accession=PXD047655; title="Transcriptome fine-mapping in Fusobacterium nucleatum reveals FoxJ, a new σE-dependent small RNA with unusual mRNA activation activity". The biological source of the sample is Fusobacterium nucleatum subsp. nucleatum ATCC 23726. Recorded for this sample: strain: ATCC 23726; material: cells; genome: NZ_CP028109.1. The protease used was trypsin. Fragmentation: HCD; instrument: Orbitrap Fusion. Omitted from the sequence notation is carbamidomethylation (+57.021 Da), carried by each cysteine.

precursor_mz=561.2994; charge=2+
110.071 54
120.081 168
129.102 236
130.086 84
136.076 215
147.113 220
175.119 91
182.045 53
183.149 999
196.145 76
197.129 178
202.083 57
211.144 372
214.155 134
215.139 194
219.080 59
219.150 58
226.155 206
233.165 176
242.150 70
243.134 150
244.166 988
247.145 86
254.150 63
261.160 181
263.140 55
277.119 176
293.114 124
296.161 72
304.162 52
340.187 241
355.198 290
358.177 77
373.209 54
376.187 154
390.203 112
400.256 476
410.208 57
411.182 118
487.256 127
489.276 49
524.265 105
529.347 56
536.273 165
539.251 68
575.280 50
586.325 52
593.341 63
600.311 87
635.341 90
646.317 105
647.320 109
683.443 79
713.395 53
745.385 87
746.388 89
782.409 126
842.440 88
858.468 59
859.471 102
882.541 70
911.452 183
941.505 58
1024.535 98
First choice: PLEFVYEPK
Estimated confidence: almost certain, 99%
Modified residues: none; Molecular formula: C55H80N10O15; Error: +3.4 ppm; Share of listed intensity explained: 66%; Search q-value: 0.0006; Protein match: Tyrosine phenol-lyase (tpl, Q8RHM6); Residues: 439-447; Observed mass: 1120.584 Da
Interpreted peaks: 120.081 [imm(F)], 129.102 [y1-H2O], 130.086 [y1-NH3], 136.076 [imm(Y)], 147.113 [y1], 183.149 [a2], 211.144 [b2], 215.139 [internal LE-CO], 219.150 [internal FV-CO], 226.155 [y2-H2O], 243.134 [internal LE], 244.166 [y2], 247.145 [internal FV], 263.140 [internal VY], 277.119 [internal EF], 293.114 [internal YE], 340.187 [b3], 355.198 [y3-H2O], 358.177 [internal EFV-H2O], 373.209 [y3], 376.187 [internal EFV], 390.203 [internal LEF], 410.208 [internal FVY], 487.256 [b4], 536.273 [y4], 539.251 [internal EFVY], 586.325 [b5], 635.341 [y5], 782.409 [y6], 911.452 [y7], 1024.535 [y8]